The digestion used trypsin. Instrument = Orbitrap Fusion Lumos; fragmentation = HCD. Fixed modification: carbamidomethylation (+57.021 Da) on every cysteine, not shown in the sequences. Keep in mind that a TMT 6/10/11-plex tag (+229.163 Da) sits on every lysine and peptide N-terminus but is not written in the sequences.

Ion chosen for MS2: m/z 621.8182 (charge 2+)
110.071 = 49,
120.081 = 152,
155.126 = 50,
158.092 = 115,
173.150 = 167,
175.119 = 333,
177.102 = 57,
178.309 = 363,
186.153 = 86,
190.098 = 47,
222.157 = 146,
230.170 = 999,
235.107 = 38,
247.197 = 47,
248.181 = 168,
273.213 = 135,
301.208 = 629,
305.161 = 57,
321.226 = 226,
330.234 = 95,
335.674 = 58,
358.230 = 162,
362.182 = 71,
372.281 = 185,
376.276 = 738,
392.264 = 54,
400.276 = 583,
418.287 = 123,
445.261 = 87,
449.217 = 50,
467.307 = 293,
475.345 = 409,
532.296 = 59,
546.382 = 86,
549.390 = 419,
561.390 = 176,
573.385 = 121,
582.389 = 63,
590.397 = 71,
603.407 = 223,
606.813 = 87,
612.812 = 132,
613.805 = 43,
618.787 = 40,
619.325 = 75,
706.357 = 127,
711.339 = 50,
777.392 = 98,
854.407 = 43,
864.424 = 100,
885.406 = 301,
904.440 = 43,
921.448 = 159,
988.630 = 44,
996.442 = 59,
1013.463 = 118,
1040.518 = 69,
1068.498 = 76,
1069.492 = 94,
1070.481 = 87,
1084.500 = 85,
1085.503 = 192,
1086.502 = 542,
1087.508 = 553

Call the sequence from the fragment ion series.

A precursor at m/z 621.8182 with charge 2+ means a neutral mass of 1241.622 Da.

y ladder from the C-terminus, baseline water + proton = 19.018:
y1 175.119: +156.101 = R
y? 711.339: +536.220 = an unread stretch
y? 885.406: +174.067 = a mass that would fit S + S
From the last y ion to the whole peptide (MH+): 357.22 = Q with the terminal +229.16

We read the b series from the N-terminus, starting from a proton (1.007):
b1 358.230: +357.223 = Q with the terminal +229.16
b2 445.261: +87.031 = S
b3 532.296: +87.035 = S
b4 619.325: +87.029 = S
b5 706.357: +87.032 = S
b6 777.392: +71.035 = A
b7 864.424: +87.032 = S
b8 921.448: +57.024 = G
MH+ minus water minus the last b ion: 303.17 = a gap, perhaps F + R

The complement of y 175.119 lies 147.07 from b 921.448: F

Peptide: QSSSSASGFR | calculated mass: 1241.620 Da.

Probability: 99%
Ions assigned: whole tag = 230.170 | y1 = 175.119 | y9 = 885.406 | b1 = 358.230 | b8 = 921.448 | immonium F = 120.081 | parent-H2O++ = 612.812 | b5 = 706.357 | y1-NH3 = 158.092 | b7 = 864.424 | b6 = 777.392 | a1 = 330.234 | b2 = 445.261 | b4 = 619.325 | y3-NH3 = 362.182 | b3 = 532.296 | y2-NH3 = 305.161 | y7 = 711.339 | y4-NH3 = 449.217